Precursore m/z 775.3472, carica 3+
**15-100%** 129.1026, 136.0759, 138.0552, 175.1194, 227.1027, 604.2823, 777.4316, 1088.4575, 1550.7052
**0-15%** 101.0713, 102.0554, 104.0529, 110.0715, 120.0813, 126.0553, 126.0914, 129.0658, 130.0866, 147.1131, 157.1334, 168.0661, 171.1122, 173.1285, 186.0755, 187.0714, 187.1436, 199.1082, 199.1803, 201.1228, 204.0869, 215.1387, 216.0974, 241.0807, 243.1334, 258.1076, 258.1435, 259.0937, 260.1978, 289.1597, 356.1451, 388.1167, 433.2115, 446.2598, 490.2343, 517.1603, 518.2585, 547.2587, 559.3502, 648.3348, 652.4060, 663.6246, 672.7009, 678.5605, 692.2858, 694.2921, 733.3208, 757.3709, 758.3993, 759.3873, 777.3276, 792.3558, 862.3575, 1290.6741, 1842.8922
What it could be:
1) GSGFTVTGGTEELPEEEGGGGSGGR: 90%
Formula: C94H146N28O41 | Calculated monoisotopic mass: 2323.0200 Da | Share of listed intensity explained: 27% | Source protein: Mediator of RNA polymerase II transcription subunit 12 (MED12, Q93074) | Species: Homo sapiens
Assignments: 102.0554 immonium E; 120.0813 immonium F; 175.1194 y1; 216.0974 TGG internal; 258.1435 VTG internal; 289.1597 y3; 356.1451 PEE internal; 433.2115 y5; 490.2343 y6; 547.2587 y7; 604.2823 y8; 733.3208 y9; 862.3575 y10; 1088.4575 y12

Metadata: Derived from Homo sapiens. The proteins underwent trypsin digestion. Analysis was carried out on Q Exactive. Fragment m/z values are singly charged equivalents where a charge could be assigned, and as recorded otherwise.